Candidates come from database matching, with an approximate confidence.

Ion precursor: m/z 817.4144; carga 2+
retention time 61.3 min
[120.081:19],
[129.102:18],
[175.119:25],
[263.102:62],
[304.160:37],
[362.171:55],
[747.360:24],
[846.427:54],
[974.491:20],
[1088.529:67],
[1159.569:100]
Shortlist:
- FDVIANQVTINDER [0.99]
Modifications: none
Precursor error: +2.1 ppm
Explained intensity: 96%
Backbone bonds with an ion: 9 of 13
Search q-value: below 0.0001
Precursor neutral mass: 1632.814 Da
Order not fixed by the main ion series: F1-D2, T9-D12
Ion assignments: 120.08 imm F, 175.12 y1+, 263.10 b2+, 304.16 y2+, 362.17 b3+, 747.36 y6+, 846.43 y7+, 974.49 y8+, 1088.53 y9+, 1159.57 y10+

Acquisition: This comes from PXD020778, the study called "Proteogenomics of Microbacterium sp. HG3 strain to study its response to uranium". The biological source of the sample is Microbacterium sp. Conditions of this sample: strain: HG3. Proteins were subjected to digestion with trypsin. MS used: Q Exactive HF.